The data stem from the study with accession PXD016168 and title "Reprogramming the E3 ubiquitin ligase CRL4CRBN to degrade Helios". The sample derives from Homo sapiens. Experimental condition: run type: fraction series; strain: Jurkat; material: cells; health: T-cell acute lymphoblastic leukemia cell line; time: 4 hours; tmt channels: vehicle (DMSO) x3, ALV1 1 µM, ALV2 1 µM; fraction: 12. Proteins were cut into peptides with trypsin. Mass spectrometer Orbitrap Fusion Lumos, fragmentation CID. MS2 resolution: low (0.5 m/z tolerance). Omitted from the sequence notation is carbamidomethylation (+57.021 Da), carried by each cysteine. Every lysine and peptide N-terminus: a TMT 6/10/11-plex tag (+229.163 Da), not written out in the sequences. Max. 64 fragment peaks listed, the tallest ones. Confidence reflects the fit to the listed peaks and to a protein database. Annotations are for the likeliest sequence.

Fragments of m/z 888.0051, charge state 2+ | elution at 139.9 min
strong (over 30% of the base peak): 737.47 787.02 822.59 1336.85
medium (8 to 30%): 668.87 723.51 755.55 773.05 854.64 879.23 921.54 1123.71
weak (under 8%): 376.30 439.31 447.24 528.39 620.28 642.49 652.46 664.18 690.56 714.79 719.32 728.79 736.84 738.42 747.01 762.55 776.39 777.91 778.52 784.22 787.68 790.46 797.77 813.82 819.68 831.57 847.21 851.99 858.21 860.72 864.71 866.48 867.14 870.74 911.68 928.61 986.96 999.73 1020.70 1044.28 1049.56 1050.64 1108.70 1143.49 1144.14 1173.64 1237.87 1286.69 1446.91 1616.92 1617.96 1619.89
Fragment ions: 439.31: y4, 528.39: b3, 642.49: b4, 652.46: y6, 737.47: b5-H2O or b12^2+, 755.55: b5, 787.02: b13^2+, 822.59: b14^2+, 854.64: b6, 864.71: y8, 879.23: prec-H2O^2+, 911.68: b7, 921.54: y9, 1020.70: y10, 1123.71: b9, 1237.87: b10, 1336.85: b11, 1446.91: y14
ID: VAQNLVGPDNVHVAL - near certain, 99%
PTMs: only the fixed ones
Calculated monoisotopic mass: 1773.9940 Da
Bond coverage: 11 of 14
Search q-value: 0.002
Protein match: Structural maintenance of chromosomes protein 2 (SMC2, O95347)
Specificity: one end was not made by the enzyme